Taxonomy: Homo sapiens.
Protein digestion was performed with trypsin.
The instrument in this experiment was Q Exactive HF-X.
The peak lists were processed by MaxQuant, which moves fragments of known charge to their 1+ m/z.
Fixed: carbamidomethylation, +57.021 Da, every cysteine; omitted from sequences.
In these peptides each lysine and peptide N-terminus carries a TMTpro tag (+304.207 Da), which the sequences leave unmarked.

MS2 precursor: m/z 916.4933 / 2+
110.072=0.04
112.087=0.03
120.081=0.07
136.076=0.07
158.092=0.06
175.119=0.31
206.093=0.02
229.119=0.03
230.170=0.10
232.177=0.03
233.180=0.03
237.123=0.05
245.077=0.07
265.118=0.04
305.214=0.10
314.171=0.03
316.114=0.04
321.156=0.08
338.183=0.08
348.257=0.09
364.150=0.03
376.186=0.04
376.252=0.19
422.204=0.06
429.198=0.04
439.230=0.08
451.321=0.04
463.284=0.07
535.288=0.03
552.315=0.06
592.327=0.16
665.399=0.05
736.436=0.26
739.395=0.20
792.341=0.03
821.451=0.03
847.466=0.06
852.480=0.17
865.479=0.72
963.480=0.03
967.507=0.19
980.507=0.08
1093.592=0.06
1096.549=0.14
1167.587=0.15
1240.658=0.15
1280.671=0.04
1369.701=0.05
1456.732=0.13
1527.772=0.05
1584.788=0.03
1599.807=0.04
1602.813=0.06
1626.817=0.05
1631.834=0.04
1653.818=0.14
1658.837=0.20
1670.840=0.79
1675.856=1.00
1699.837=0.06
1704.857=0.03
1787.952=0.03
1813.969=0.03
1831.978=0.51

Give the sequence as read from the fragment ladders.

Precursor: m/z 916.4933; charge: 2+; neutral mass: 1830.972 Da.

y ladder from the C-terminus, baseline water + proton = 19.018:
y1 175.119: +156.101 = R
y2 338.183: +163.064 = Y
y3 439.230: +101.047 = T
y4 552.315: +113.085 = L/I
y5 665.399: +113.084 = L/I
y6 736.436: +71.037 = A
y7 865.479: +129.043 = E
y8 980.507: +115.028 = D
y9 1093.592: +113.085 = L/I
y10 1240.658: +147.066 = F
y11 1369.701: +129.043 = E
y12 1456.732: +87.031 = S
How far from the last y ion to MH+? 375.25 = A with the terminal +304.21

b series, N-terminal end first, starting from the mass of a proton (1.007):
b1 376.252: +375.245 = A with the terminal +304.21
b2 463.284: +87.032 = S
b3 592.327: +129.043 = E
b4 739.395: +147.068 = F
b5 852.480: +113.085 = L/I
b6 967.507: +115.027 = D
b7 1096.549: +129.042 = E
b8 1167.587: +71.038 = A
b9 1280.671: +113.084 = L/I

The matched peptide is ASEFLDEALLTYR, calculated mass 1830.969 Da. The ladders do not distinguish L from I.

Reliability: confident, 99%
Annotation:
- 112.087: imm. R-NH3
- 120.081: imm. F
- 136.076: imm. Y
- 158.092: y1-NH3
- 175.119: y1
- 229.119: internal-LD
- 237.123: internal-TY-CO
- 245.077: internal-DE
- 265.118: internal-TY
- 305.214: cleaved tag
- 314.171: internal-EAL
- 316.114: internal-DEA
- 321.156: y2-NH3
- 338.183: y2
- 348.257: a1
- 364.150: internal-SEF
- 376.186: internal-FLD
- 376.252: b1
- 422.204: y3-NH3
- 429.198: internal-LDEA
- 439.230: y3
- 463.284: b2
- 535.288: y4-NH3
- 552.315: y4
- 592.327: b3
- 665.399: y5
- 736.436: y6
- 739.395: b4
- 847.466: y7-H2O
- 852.480: b5
- 865.479: y7
- 963.480: y8-NH3
- 967.507: b6
- 980.507: y8
- 1093.592: y9
- 1096.549: b7
- 1167.587: b8
- 1240.658: y10
- 1280.671: b9
- 1369.701: y11
- 1456.732: y12
- 1831.978: precursor